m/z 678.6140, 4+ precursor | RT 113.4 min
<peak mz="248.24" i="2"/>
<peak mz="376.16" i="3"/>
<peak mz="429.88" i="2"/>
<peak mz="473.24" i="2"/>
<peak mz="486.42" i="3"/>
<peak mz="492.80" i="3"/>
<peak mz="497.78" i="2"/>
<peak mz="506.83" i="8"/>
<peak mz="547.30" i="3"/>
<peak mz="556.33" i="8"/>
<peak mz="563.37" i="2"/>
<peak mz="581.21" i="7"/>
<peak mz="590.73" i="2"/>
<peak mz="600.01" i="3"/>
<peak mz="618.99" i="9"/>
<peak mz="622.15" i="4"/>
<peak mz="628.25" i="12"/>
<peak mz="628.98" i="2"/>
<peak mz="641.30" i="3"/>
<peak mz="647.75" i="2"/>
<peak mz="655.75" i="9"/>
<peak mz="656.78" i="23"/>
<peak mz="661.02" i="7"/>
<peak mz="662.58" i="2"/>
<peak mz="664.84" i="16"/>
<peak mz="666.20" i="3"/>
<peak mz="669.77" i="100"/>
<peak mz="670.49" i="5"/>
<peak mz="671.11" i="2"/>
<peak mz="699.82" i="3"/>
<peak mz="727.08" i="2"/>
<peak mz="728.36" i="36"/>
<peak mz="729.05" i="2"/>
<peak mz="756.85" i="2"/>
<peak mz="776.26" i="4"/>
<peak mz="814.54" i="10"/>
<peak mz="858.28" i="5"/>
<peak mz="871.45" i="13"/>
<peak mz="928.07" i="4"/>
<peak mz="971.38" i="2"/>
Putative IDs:
  [TMT6plex]-DGPLN[Deamidated]MILDDGGDLTNLIHTK[TMT6plex] (75%)
Fragment ions: 871.45 -> y14^2 | 814.54 -> y13^2 | 618.99 -> y15^3 | 858.28 -> b6 | 376.16 -> y1 | 671.11 -> y10^2 | 971.38 -> b7 | 756.85 -> y12^2

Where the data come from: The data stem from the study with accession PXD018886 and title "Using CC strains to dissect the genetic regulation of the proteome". In terms of species, the sample is from Mus musculus. The sample: material: liver; strain: Collaborative Cross inbred strains (mixed); mixed: 10 Collaborative Cross mice of both sexes plus pooled reference channel. Protease for the digest: trypsin. Instrument used: Orbitrap Fusion Lumos. Fragmentation used: CID. Fragment tolerance: 0.5 m/z.